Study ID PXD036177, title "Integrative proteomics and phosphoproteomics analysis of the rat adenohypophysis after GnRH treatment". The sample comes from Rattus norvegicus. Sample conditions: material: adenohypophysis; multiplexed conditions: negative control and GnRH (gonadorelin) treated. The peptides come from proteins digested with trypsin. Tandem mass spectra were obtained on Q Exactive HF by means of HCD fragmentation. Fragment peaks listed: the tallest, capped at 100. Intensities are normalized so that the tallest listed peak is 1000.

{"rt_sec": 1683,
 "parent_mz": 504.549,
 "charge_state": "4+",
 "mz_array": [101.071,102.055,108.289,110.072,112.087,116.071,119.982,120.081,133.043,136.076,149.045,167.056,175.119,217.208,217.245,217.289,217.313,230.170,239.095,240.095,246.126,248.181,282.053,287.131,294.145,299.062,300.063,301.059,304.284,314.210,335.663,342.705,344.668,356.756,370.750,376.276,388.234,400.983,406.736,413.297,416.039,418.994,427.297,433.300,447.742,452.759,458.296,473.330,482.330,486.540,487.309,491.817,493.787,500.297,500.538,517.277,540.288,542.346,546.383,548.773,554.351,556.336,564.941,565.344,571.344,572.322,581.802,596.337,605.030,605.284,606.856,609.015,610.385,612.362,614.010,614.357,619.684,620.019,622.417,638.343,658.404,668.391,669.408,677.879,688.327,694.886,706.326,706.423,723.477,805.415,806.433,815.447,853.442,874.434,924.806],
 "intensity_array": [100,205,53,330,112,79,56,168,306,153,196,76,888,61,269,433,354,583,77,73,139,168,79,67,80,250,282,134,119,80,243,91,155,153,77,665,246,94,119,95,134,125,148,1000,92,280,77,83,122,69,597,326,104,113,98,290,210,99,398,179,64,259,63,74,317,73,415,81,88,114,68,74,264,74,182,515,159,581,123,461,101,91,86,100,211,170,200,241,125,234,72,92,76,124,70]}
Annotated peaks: 101.071 (imm Q); 102.055 (imm E); 112.087 (imm R-17); 175.119 (y1); 230.170 (tag ion); 287.131 (y2-17); 314.210 (b3^2); 370.750 (b4^2); 388.234 (y4^2); 427.297 (b5^2); 452.759 (y5^2); 482.330 (b2-17); 491.817 (b6^2); 500.297 (parent-17^4); 517.277 (y6^2); 556.336 (b7^2); 571.344 (b10^3); 581.802 (y7^2); 610.385 (b3-17); 614.357 (b11^3); 638.343 (y8^2); 677.879 (b9^2); 694.886 (y9^2); 723.477 (b4-17); 815.447 (y11^2)
Proposed peptides:
* (+229.16)-RLQLLEEENK(+229.16)ER (99%)
Modified residues: a TMT 6/10/11-plex tag on the N-terminus and a TMT 6/10/11-plex tag on K10; Calculated mass: 2014.1577 Da; Share of listed intensity explained: 34%; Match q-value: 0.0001; Order not fixed by the main ion series: L2-Q3